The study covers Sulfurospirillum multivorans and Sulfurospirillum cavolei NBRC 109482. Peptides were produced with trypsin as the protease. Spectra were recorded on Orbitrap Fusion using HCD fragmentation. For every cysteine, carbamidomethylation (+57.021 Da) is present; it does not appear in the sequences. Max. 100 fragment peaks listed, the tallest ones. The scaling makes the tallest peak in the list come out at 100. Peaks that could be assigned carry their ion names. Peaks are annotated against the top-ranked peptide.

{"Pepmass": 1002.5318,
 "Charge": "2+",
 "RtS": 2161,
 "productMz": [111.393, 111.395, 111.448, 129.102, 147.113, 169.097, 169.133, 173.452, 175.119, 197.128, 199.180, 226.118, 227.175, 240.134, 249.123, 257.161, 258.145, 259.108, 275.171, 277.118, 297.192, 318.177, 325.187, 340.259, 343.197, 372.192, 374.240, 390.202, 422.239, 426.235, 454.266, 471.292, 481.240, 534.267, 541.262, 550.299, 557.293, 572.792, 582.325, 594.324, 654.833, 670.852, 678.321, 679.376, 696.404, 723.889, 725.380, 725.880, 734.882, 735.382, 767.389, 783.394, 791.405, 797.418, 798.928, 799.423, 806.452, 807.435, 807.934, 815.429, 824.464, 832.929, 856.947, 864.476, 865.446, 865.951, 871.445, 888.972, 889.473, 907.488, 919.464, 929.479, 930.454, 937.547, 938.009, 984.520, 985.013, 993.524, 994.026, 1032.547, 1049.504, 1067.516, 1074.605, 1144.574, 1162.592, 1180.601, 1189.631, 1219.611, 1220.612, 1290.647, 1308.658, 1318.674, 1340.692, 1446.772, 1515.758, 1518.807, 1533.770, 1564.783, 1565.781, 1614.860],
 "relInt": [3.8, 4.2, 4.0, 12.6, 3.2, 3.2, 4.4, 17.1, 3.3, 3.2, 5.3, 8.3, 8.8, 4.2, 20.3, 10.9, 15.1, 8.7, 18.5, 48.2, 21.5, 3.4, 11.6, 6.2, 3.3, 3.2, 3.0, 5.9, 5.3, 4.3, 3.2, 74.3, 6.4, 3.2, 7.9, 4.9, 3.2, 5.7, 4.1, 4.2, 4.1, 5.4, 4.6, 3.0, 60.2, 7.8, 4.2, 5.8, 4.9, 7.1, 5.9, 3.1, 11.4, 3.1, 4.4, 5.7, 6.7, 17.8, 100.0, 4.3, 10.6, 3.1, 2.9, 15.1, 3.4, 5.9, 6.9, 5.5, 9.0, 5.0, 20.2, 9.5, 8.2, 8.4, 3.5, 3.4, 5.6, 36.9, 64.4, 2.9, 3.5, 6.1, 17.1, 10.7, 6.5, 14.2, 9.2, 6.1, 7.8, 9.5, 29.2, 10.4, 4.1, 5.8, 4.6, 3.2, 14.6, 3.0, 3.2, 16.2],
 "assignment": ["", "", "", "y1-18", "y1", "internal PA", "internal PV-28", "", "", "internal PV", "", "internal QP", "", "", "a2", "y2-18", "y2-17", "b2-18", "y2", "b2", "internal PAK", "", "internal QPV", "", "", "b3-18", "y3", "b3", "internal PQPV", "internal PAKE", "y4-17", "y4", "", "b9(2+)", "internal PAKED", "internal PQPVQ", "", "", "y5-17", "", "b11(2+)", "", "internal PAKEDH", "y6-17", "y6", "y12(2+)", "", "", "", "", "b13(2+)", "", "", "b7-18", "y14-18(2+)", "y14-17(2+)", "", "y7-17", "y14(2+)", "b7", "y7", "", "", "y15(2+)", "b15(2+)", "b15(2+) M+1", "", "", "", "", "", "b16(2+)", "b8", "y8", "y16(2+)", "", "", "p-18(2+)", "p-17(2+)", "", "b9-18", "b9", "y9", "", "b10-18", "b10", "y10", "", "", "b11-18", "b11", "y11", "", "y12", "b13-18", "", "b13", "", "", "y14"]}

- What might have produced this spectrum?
  1. EFLPAKEDHIQPQPVQK, 0.99

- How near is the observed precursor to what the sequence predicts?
  Taking 1002.5311 as the calculated m/z, the error equals +0.7 ppm.

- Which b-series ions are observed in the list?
  b2, b3, b7, b8, b9, b10, b11, b13, b15 and b16.